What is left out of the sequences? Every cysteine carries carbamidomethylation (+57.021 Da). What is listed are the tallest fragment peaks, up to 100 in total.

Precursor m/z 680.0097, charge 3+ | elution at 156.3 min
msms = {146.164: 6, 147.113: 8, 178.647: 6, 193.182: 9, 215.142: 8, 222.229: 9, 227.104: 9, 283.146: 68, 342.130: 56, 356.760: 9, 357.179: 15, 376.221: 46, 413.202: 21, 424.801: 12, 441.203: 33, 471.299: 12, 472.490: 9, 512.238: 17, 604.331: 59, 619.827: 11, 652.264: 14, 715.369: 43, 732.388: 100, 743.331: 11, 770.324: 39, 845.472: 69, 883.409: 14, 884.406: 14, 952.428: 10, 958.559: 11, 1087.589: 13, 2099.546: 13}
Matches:
1. FYPEDVAEELIQDITQK 0.99
PTMs: none; Molecular formula: C92H140N20O32; Calculated mass: 2036.9943 Da; Intensity explained: 74%; Backbone bonds with an ion: 8 of 16; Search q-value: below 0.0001; From protein: Ezrin (Ezr, P26040); Position in protein: 84-100; Species: Mus musculus; Measured neutral mass: 2037.007 Da
Assignments: y1 at 147.113 | internal PE at 227.104 | a2 at 283.146 | internal PED at 342.130 | internal IQD at 357.179 | y3 at 376.221 | internal PEDV at 441.203 | y4-H2O at 471.299 | internal PEDVA at 512.238 | y5 at 604.331 | b5 at 652.264 | y6-NH3 at 715.369 | y6 at 732.388 | y7 at 845.472 | y8 at 958.559 | y9 at 1087.589

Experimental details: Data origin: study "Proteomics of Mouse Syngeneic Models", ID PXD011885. Organism: Mus musculus. The digesting enzyme was trypsin. Recorded with HCD fragmentation (instrument: Q Exactive).